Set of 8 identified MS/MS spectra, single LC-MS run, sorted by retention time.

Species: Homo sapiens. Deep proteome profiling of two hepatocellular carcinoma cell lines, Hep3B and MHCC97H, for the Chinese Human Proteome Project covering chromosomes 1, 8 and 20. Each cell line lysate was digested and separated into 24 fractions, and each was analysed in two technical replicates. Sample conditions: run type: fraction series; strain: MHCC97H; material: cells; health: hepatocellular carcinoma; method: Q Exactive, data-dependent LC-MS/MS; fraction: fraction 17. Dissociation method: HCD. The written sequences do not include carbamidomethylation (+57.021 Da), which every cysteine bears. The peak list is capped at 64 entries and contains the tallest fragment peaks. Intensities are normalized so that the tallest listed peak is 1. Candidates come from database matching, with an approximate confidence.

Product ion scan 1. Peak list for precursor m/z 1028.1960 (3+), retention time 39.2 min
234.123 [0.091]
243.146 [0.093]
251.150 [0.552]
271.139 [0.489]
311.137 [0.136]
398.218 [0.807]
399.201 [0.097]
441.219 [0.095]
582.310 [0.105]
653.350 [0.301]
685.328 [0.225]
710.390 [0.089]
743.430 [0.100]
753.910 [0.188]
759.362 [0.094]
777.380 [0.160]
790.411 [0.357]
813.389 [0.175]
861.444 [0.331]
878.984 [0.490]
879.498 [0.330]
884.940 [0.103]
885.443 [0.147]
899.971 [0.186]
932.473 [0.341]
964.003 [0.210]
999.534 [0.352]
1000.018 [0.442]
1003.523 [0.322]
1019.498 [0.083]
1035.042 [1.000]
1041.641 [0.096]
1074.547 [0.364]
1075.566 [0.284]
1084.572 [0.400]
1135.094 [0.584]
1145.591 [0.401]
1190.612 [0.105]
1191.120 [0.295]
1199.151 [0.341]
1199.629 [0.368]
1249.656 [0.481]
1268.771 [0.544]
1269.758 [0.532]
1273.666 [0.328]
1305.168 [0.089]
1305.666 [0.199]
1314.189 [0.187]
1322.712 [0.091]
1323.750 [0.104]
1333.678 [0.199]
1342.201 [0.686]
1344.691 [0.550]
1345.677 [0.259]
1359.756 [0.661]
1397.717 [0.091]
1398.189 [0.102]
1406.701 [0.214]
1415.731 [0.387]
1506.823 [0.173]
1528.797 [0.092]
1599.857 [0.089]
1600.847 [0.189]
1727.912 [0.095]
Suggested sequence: GAAAQGQTQTVAAQAQALAAQAAAAAHAAQAHR with an M+1 precursor (strong, 90%)
Mods: none; Theoretical neutral mass: 3080.5612 Da; Bond coverage: 24 of 32; Organism: Homo sapiens; Order not fixed by the main ion series: G1-A4, G6-Q7, A29-R33
Annotation:
m/z 1035.042: y22++
m/z 1342.201: y28++
m/z 1135.094: y24++
m/z 1344.691: y14
m/z 271.139: b4
m/z 1249.656: y26++
m/z 1145.591: y12
m/z 1084.572: y23++
m/z 1415.731: y15
m/z 1074.547: y11
m/z 790.411: y7
m/z 999.534: y21++
m/z 932.473: y9
m/z 1199.151: y25++
m/z 861.444: y8
m/z 1273.666: y13
m/z 1003.523: y10
m/z 653.350: y6
m/z 1191.120: y25-NH3++ M+1
m/z 685.328: b8
m/z 964.003: y20++
m/z 1333.678: y28-NH3++
m/z 1305.666: y27-NH3++ M+1
m/z 899.971: y19++
m/z 813.389: b9
m/z 582.310: y5
m/z 1190.612: y25-NH3++
m/z 399.201: b5
m/z 1727.912: y18
m/z 243.146: a4
m/z 1528.797: y16
m/z 1397.717: y29-NH3++
m/z 1305.168: y27-NH3++
m/z 1599.857: y17

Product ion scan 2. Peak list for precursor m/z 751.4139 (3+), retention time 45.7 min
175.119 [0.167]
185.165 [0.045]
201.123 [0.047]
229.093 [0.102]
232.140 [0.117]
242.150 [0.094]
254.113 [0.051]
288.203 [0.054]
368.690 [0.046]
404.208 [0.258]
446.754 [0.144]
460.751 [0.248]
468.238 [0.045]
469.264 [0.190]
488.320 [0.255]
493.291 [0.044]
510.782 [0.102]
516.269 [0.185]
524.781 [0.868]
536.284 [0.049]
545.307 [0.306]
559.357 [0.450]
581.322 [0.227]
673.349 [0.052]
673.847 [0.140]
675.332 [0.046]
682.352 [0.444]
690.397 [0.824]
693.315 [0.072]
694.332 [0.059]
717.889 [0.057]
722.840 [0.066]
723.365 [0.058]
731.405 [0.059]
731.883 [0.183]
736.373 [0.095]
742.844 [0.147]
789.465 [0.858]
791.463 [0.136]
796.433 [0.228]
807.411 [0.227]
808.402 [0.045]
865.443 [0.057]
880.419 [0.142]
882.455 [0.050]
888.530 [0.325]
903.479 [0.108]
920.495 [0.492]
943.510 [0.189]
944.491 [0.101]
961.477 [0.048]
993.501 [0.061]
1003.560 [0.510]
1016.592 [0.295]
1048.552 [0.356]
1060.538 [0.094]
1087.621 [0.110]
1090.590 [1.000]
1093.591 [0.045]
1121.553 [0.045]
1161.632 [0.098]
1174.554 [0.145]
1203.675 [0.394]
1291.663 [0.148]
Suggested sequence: KVQHQDALQISDVVMASLLR with an M+1 precursor (strong, 90%)
Mods: none; Theoretical neutral mass: 2250.2154 Da; Bond coverage: 14 of 19; Organism: Homo sapiens; Order not fixed by the main ion series: K1-H4, Q5-D6, S17-L18
Annotation:
m/z 1090.590: y10
m/z 524.781: b9++
m/z 789.465: y7
m/z 690.397: y6
m/z 1003.560: y9
m/z 920.495: b8
m/z 559.357: y5
m/z 682.352: b12++
m/z 1203.675: y11
m/z 1048.552: b9
m/z 888.530: y8
m/z 404.208: b7++
m/z 488.320: y4
m/z 460.751: b8++
m/z 581.322: b10++
m/z 807.411: b7
m/z 516.269: b9-NH3++
m/z 731.883: b13++
m/z 175.119: y1
m/z 673.847: b12-H2O++ M+1
m/z 1161.632: b10
m/z 736.373: b6
m/z 242.150: internal LQ
m/z 288.203: y2
m/z 673.349: b12-H2O++
m/z 882.455: b16++
m/z 201.123: internal IS
m/z 368.690: b6++
m/z 493.291: b4

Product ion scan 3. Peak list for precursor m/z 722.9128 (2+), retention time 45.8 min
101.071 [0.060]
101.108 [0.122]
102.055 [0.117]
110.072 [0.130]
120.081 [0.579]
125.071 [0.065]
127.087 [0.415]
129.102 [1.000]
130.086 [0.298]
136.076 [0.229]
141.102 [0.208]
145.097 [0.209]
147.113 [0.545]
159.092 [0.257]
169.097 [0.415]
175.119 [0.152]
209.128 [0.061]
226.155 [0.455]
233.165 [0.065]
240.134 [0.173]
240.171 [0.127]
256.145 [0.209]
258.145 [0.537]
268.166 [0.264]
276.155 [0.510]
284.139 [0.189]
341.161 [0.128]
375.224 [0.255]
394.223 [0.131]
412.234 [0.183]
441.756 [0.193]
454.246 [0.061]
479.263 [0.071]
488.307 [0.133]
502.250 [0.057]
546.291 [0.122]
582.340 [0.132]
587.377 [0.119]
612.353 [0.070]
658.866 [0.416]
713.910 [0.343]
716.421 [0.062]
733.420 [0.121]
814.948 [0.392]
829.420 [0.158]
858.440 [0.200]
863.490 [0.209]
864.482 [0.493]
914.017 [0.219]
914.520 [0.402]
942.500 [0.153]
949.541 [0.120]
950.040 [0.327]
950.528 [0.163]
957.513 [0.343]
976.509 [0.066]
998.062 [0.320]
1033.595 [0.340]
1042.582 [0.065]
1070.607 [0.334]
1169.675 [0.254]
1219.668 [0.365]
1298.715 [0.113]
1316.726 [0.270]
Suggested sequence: KPWGLFEVLVEK (very strong, 99%)
Mods: none; Theoretical neutral mass: 1443.8126 Da; Precursor error: -1.1 ppm; Bond coverage: 10 of 11; Organism: Homo sapiens; Order not fixed by the main ion series: G4-L5
Annotation:
m/z 129.102: y1-H2O
m/z 120.081: immonium F
m/z 147.113: y1
m/z 258.145: y2-H2O
m/z 276.155: y2
m/z 226.155: b2
m/z 658.866: y11++
m/z 1219.668: y10
m/z 713.910: p-H2O++
m/z 957.513: b8
m/z 1033.595: y9
m/z 1070.607: b9
m/z 130.086: y1-NH3
m/z 1316.726: y11
m/z 159.092: immonium W
m/z 375.224: y3
m/z 1169.675: b10
m/z 863.490: y7
m/z 256.145: internal PW-CO
m/z 284.139: internal PW
m/z 412.234: b3
m/z 488.307: y4
m/z 582.340: b5
m/z 394.223: b3-H2O
m/z 341.161: internal PWG
m/z 101.108: a1
m/z 587.377: y5
m/z 102.055: immonium E
m/z 1298.715: b11
m/z 479.263: b8++
m/z 716.421: y6
m/z 454.246: internal PWGL
m/z 209.128: b2-NH3

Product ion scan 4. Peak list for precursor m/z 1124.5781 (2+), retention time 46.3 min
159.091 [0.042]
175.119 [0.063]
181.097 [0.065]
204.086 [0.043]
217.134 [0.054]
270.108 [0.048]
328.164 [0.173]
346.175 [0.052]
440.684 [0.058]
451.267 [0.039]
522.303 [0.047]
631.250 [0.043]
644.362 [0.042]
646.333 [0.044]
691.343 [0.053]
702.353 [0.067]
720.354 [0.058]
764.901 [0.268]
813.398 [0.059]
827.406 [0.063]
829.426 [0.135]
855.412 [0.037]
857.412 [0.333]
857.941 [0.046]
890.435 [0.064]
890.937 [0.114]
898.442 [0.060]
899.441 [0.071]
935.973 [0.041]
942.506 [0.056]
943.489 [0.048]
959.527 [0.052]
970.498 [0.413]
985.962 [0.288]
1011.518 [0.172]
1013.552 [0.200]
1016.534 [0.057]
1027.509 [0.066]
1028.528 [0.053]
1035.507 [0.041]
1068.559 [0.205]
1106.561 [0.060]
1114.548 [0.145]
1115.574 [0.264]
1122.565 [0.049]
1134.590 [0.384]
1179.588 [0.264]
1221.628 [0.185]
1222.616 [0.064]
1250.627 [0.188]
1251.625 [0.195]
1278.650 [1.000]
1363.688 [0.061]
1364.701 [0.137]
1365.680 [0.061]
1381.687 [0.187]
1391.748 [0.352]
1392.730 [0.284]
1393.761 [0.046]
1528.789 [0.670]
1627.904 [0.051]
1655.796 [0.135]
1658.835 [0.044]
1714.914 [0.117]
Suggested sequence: LGSFESVHLGSPCLLEALYR (strong, 90%)
Mods: only the fixed ones; Theoretical neutral mass: 2247.1358 Da; Precursor error: +2.6 ppm; Bond coverage: 9 of 19; Organism: Homo sapiens; Order not fixed by the main ion series: L1-E5, S6-V7, P12-E16, L18-Y19
Annotation:
m/z 1278.650: y11
m/z 1528.789: y13
m/z 970.498: b9
m/z 1134.590: y9
m/z 1391.748: y12
m/z 857.412: b8
m/z 764.901: y13++
m/z 1115.574: p-H2O++
m/z 1221.628: y10
m/z 1114.548: b11
m/z 1714.914: y15
m/z 890.937: b17-H2O++ M+1
m/z 899.441: b17++
m/z 702.353: b7-H2O
m/z 1027.509: b10
m/z 890.435: b17-H2O++
m/z 175.119: y1
m/z 720.354: b7
m/z 942.506: a9
m/z 1028.528: b19-H2O++
m/z 522.303: y4
m/z 857.941: y15++
m/z 451.267: y3

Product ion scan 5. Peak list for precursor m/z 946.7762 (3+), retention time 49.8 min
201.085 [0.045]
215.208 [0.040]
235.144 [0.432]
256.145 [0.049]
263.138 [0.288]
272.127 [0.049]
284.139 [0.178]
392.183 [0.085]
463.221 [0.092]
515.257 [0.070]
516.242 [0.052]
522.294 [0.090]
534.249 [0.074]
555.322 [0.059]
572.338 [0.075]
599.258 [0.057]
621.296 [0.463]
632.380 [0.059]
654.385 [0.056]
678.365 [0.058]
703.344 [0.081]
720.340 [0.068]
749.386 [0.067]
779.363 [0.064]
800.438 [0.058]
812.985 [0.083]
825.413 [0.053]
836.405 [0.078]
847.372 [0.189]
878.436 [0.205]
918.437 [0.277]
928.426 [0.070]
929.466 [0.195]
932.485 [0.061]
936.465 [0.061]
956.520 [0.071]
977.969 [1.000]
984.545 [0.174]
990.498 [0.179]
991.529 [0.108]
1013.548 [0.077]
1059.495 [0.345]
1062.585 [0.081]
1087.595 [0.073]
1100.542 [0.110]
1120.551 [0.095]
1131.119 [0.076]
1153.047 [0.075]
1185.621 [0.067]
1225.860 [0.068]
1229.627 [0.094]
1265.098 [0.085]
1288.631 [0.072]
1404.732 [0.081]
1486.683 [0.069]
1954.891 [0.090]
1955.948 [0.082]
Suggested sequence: YVEAAWYPWWEQQGFFKPEYGR with an M+1 precursor (strong, 90%)
Mods: none; Theoretical neutral mass: 2836.3074 Da; Bond coverage: 10 of 21; Organism: Homo sapiens; Order not fixed by the main ion series: Y1-V2, P8-W9, W10-Q13, G14-F16, P18-R22
Annotation:
m/z 977.969: y15++
m/z 621.296: y5
m/z 235.144: a2
m/z 1059.495: y16++
m/z 263.138: b2
m/z 878.436: y7-H2O
m/z 284.139: internal PW
m/z 1100.542: y9
m/z 463.221: b4
m/z 1954.891: y15
m/z 392.183: b3
m/z 836.405: y13++
m/z 534.249: b5
m/z 720.340: b6
m/z 749.386: y6
m/z 599.258: internal PWWE
m/z 516.242: b5-H2O
m/z 256.145: internal PW-CO
m/z 201.085: internal EA

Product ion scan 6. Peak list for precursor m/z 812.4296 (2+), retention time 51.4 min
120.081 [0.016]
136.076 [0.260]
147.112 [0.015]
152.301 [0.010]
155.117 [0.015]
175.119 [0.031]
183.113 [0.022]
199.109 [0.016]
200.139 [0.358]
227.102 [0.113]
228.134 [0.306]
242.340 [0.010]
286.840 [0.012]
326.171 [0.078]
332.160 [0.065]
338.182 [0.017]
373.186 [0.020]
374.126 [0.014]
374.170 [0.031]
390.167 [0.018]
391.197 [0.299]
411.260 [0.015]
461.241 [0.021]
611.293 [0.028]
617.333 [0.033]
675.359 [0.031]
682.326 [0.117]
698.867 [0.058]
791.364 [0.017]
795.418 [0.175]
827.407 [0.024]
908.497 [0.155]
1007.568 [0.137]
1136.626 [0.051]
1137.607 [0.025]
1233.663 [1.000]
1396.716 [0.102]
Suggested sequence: NLYPEVILASWYR (very strong, 99%)
Mods: none; Theoretical neutral mass: 1622.8457 Da; Precursor error: -0.6 ppm; Bond coverage: 9 of 12; Organism: Homo sapiens; Order not fixed by the main ion series: N1-L2, P4-E5, S10-W11
Annotation:
m/z 1233.663: y10
m/z 200.139: a2
m/z 228.134: b2
m/z 391.197: b3
m/z 136.076: immonium Y
m/z 795.418: y6
m/z 908.497: y7
m/z 1007.568: y8
m/z 682.326: y5
m/z 227.102: internal PE
m/z 1396.716: y11
m/z 326.171: internal PEV
m/z 698.867: y11++
m/z 617.333: y10++
m/z 175.119: y1
m/z 374.170: b3-NH3
m/z 611.293: y4
m/z 373.186: b3-H2O
m/z 390.167: internal YPE
m/z 338.182: y2
m/z 199.109: internal PE-CO

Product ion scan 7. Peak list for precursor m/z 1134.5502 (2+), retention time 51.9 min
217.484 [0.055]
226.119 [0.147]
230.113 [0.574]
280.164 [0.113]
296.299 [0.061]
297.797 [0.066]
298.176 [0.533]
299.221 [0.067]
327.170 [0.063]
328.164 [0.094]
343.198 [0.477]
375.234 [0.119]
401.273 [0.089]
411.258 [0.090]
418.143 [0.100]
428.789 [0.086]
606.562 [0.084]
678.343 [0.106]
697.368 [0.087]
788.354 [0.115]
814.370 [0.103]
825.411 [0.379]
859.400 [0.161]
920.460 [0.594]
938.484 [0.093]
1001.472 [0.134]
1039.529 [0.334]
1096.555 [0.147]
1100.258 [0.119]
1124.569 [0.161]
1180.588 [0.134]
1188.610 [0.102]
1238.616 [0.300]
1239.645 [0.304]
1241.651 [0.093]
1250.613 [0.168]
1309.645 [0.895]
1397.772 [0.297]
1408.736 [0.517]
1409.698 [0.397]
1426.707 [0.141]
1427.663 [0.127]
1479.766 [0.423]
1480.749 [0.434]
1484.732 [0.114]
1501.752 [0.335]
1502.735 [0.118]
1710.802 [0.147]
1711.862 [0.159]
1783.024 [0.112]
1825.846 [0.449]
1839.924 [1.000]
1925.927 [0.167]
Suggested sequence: TQIVDCAAVANWIFSSELSR with an M+1 precursor (strong, 90%)
Mods: only the fixed ones; Theoretical neutral mass: 2266.1052 Da; Bond coverage: 13 of 19; Organism: Homo sapiens; Order not fixed by the main ion series: T1-Q2, C6-A7, S15-E17, L18-R20
Annotation:
m/z 1309.645: y11
m/z 230.113: b2
m/z 1408.736: y12
m/z 343.198: b3
m/z 1825.846: y16
m/z 1479.766: y13
m/z 825.411: y7
m/z 1238.616: y10
m/z 859.400: b8
m/z 1124.569: y9
m/z 1710.802: y15
m/z 375.234: y3
m/z 788.354: b7
m/z 678.343: y6
m/z 938.484: y8

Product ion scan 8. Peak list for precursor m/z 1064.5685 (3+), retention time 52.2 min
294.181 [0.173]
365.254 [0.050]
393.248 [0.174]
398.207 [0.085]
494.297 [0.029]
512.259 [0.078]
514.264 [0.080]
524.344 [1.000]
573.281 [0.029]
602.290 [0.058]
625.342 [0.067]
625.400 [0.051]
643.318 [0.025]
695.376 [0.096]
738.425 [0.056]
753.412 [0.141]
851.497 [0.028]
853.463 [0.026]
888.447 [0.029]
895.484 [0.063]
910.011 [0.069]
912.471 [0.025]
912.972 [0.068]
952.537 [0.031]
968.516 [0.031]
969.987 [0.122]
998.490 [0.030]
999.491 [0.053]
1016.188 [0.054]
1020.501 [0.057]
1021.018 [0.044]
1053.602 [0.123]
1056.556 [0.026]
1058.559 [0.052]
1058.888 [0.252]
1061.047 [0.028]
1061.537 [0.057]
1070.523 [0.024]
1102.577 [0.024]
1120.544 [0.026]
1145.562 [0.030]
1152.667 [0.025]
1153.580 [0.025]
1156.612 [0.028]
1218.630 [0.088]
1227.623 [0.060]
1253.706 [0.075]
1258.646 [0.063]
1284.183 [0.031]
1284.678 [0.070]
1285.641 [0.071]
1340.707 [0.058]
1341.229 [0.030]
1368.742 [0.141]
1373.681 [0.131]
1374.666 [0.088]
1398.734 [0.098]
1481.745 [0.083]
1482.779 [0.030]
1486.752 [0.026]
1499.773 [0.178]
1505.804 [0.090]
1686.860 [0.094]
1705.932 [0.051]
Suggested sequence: RLEDELGGQFLDLSLHDTVTTLILGGHNK (strong, 90%)
Mods: none; Theoretical neutral mass: 3190.6622 Da; Precursor error: +6.7 ppm; Bond coverage: 17 of 28; Organism: Homo sapiens; Order not fixed by the main ion series: R1-D4, E5-L6, G7-Q9, S14-L15, G25-K29
Annotation:
m/z 1058.888: p-NH3+++
m/z 1368.742: y13
m/z 753.412: y14++
m/z 1373.681: b12
m/z 1053.602: y10
m/z 969.987: b17++
m/z 1686.860: b15
m/z 1505.804: y14
m/z 1218.630: y23++
m/z 398.207: b7-H2O++
m/z 514.264: b4
m/z 512.259: y5
m/z 1253.706: y12
m/z 1284.678: b23++ M+1
m/z 910.011: y17++
m/z 625.342: y6
m/z 1258.646: b11
m/z 1227.623: b22++
m/z 1340.707: b24++
m/z 1061.537: b19-NH3++
m/z 1020.501: b18++
m/z 738.425: y7
m/z 1058.559: p-H2O+++
m/z 1705.932: y16
m/z 1284.183: b23++
m/z 998.490: b9
m/z 1145.562: b10
m/z 573.281: b10++
m/z 851.497: y8
m/z 1061.047: b19-H2O++
m/z 1486.752: b13
m/z 853.463: y16++
m/z 1120.544: b20++
m/z 912.471: b16++
m/z 1152.667: y11